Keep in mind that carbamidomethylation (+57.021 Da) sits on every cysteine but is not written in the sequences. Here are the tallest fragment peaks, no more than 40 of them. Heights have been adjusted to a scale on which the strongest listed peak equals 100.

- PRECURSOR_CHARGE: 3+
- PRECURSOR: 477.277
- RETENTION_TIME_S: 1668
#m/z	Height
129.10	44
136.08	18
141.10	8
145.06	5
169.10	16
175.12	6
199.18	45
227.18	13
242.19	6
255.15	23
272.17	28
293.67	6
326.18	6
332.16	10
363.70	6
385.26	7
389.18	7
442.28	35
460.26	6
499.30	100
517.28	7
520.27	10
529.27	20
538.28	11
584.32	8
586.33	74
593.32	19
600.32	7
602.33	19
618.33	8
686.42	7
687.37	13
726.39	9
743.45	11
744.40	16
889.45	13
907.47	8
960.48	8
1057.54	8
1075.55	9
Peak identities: 499.30 = y5 | 586.33 = y6 | 199.18 = a2 | 442.28 = y4 | 272.17 = y2 | 255.15 = y2-NH3 | 529.27 = y11-H2O++ | 593.32 = y12-H2O++ | 602.33 = y12++ | 136.08 = immonium Y | 169.10 = int(PA) | 744.40 = y8 | 889.45 = y9-H2O | 227.18 = b2 | 743.45 = b7 | 538.28 = y11++ | 332.16 = int(PAY) | 1075.55 = y11 | 726.39 = y8-H2O | 907.47 = y9 | 1057.54 = y11-H2O | 141.10 = int(PA-CO) | 960.48 = y10-H2O | 385.26 = y3 | 686.42 = b6 | 389.18 = int(PAYG) | 363.70 = y8-H2O++ | 293.67 = y6++ | 460.26 = int(KPAY) | 175.12 = y1 | 242.19 = int(LK) | 145.06 = int(SG)
Candidates:
1) LLKPAYGTSGGLPR | 0.99
PTMs: none
Elemental formula: C65H108N18O18
Calculated monoisotopic mass: 1428.8089 Da
Backbone bonds with an ion: 11 of 13
Observed mass: 1428.809 Da
Order not shown by the fragments: P4-A5

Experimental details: Recorded for this sample: run type: standard. Fragmentation mode: HCD. The peptides are synthetic standards.